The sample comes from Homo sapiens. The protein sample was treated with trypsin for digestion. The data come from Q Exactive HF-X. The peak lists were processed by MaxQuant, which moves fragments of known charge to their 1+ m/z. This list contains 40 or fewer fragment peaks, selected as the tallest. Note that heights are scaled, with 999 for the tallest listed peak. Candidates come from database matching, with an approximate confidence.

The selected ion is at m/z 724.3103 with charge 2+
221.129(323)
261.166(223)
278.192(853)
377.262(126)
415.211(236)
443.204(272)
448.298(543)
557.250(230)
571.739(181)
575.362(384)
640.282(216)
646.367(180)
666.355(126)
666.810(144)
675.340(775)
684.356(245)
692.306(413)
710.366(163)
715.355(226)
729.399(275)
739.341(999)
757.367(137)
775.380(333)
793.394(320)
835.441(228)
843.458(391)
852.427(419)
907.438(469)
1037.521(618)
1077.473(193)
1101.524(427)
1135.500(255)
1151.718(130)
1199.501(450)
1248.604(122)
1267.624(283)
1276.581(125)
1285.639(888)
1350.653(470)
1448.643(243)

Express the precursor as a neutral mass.
With 1.00728 as the proton mass, (m/z − 1.00728) × 2 = 1446.606 Da.

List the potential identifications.
TFGHNT[Phospho]M[Oxidation]DAVPR[Label:13C(6)], probability 99%

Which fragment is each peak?
278.192 y2, 448.298 y4, 907.438 y8-H3PO4, 1199.501 y10, 1101.524 y10-H3PO4, 221.129 a2, 793.394 y7-H3PO4, 443.204 b4, 1135.500 y10-CH4SO, 415.211 a4, 557.250 b5, 261.166 y2-NH3, 640.282 b6-H3PO4, 571.739 y9²⁺, 646.367 y6-CH4SO, 710.366 y6, 377.262 y3, 1248.604 y11-H3PO4

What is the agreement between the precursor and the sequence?
Error in ppm: +0.1 (calculated m/z 724.3102).

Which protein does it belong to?
Solute carrier family 12 member 2 (SLC12A2, P55011), residues 212 to 223.

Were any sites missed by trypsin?
No.

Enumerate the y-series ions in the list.
y2, y3, y4, y6, y9 and y10.